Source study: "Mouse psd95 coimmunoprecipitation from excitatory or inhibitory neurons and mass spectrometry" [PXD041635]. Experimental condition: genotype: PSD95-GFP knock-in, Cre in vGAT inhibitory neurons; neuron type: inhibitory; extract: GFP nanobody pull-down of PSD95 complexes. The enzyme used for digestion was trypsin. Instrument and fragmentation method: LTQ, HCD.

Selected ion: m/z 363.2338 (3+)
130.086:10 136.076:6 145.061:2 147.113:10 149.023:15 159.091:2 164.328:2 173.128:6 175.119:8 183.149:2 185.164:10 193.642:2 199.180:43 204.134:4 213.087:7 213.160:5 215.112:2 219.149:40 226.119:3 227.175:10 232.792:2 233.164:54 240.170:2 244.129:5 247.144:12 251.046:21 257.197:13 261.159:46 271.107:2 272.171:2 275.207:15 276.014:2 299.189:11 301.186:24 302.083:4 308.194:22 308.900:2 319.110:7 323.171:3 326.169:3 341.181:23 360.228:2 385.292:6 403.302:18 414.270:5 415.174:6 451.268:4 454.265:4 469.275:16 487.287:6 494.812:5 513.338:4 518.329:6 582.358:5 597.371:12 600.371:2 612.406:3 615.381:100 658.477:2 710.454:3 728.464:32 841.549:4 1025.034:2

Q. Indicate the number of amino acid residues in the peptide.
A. 9 residues.

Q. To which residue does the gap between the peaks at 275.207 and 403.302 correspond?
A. Measured gap 128.095 versus residue mass 128.095: a match to lysine (K).

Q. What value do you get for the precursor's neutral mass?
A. The m/z less the proton mass (1.00728), all multiplied by 3, is 1086.680 Da.

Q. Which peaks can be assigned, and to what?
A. 147.11 = y1, 275.21 = y2, 403.30 = y3, 518.33 = y4, 615.38 = y5, 308.19 = y5(2+), 728.46 = y6, 841.55 = y7, 494.81 = y8(2+), 247.14 = b2, 360.23 = b3, 130.09 = y1-NH3, 257.20 = y2-H2O, 385.29 = y3-H2O, 193.64 = y3-NH3(2+), 597.37 = y5-H2O, 299.19 = y5-H2O(2+), 710.45 = y6-H2O, 219.15 = a2, 199.18 = int. LL-CO, 213.09 = int. PD, 227.18 = int. LL, 233.16 = int. FL-CO, 244.13 = int. DK, 261.16 = int. FL, 326.17 = int. LPD, 341.18 = int. PDK, 454.27 = int. LPDK, 469.28 = int. PDKK

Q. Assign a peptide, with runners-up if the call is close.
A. VFLLPDKKK - confident, 99%

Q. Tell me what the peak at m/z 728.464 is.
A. The peak at m/z 728.464 is the ion y6, which here means the last 6 residues (LPDKKK), charge 1+.

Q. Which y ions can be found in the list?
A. y1, y2, y3, y4, y5, y6, y7 and y8.